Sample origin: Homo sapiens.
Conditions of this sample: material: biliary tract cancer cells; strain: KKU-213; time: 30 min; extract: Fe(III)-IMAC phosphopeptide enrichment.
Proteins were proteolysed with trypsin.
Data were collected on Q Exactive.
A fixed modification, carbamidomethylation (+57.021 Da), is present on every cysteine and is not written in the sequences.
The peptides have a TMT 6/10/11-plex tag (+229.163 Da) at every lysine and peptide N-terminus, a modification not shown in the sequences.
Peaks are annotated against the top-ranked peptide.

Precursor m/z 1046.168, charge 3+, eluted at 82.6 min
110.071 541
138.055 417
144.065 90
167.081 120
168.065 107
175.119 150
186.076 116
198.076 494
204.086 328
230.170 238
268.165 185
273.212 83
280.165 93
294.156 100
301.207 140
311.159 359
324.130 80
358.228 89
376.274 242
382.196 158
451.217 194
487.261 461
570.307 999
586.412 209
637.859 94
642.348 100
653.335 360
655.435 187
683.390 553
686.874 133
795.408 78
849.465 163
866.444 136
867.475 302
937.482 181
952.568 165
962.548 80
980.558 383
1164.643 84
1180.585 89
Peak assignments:
imm H	110.07
y1	175.12
whole tag	230.17
a1	273.21
b1	301.21
b2	358.23
y5	487.26
b4	570.31
b11-H2O++	642.35
y7-H3PO4	653.34
b5	683.39
b12++	686.87
y9-H3PO4	795.41
b7-H2O	849.47
y10-H3PO4	866.44
b7	867.48
y11-H3PO4	937.48
a8	952.57
b8-H2O	962.55
b8	980.56
b10	1164.64
y13-H3PO4	1180.59
Call: AGPDLPSLPSHALEDEGWAAAAPS(+79.97)PGSAR
How sure: firm, 99%
PTMs: phosphorylation on S24
Chemical formula: C131[13C]4H208N36[15N]O47P
Calculated monoisotopic mass: 3135.4865 Da
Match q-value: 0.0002
Protein match: Cdc42 effector protein 4 (CDC42EP4, Q9H3Q1)
Organism: Homo sapiens
Measured neutral mass: 3135.482 Da